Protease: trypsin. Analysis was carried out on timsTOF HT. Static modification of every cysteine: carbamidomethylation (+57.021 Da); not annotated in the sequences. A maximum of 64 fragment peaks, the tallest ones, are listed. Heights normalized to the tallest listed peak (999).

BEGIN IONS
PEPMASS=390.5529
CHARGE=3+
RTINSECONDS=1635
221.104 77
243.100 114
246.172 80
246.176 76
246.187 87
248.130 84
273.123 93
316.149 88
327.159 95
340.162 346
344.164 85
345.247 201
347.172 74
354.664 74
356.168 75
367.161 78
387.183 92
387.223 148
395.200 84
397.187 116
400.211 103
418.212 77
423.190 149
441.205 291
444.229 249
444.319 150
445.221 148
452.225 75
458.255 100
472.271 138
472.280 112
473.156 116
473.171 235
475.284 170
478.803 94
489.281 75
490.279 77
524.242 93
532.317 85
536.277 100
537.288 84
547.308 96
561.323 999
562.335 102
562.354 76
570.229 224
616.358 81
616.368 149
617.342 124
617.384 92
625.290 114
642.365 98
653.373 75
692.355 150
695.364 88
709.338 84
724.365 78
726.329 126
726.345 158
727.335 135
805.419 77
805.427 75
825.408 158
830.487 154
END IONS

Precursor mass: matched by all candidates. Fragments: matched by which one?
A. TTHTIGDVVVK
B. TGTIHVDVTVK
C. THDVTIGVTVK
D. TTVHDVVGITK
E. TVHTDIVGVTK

A, that is, TTHTIGDVVVK.

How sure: very strong, 98%
Labelled peaks: b(3) = 340.16; y(3) = 345.25; b(7)-H2O^2 = 354.66; b(4) = 441.21; y(4) = 444.32; y(9)-H2O^2 = 475.28; b(5)-H2O = 536.28; y(6) = 616.37; b(7) = 726.35; b(8) = 825.41; y(8) = 830.49